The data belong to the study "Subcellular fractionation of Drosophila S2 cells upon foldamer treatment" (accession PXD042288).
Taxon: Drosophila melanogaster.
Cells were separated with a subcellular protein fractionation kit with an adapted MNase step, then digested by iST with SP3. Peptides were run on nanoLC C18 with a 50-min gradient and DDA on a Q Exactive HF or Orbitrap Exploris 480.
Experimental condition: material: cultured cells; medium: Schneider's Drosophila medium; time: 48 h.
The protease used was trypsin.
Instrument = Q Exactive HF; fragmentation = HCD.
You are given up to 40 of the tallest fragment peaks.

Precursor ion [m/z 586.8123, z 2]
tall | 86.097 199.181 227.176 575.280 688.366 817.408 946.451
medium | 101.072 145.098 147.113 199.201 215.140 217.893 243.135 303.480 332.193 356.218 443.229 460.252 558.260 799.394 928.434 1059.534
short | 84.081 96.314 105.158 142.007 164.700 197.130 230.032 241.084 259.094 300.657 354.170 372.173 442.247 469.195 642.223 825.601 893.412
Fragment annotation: 147.113 = y1; 332.193 = y3; 460.252 = y4; 575.280 = y5; 688.366 = y6; 817.408 = y7; 946.451 = y8; 1059.534 = y9; 227.176 = b2; 356.218 = b3; 443.229 = y4-NH3; 558.260 = y5-NH3; 799.394 = y7-H2O; 928.434 = y8-H2O; 199.181 = a2; 215.140 = internal LE-CO; 241.084 = internal EE-H2O; 243.135 = internal LE; 259.094 = internal EE; 84.081 = immonium K-NH3; 86.097 = immonium L/I; 101.072 = immonium Q
Top candidate: LLEELDQGQK
Est. probability: 99%
Error: +1.3 ppm; Share of listed intensity explained: 86%; Bond coverage: 8 of 9; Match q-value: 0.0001; Measured neutral mass: 1171.610 Da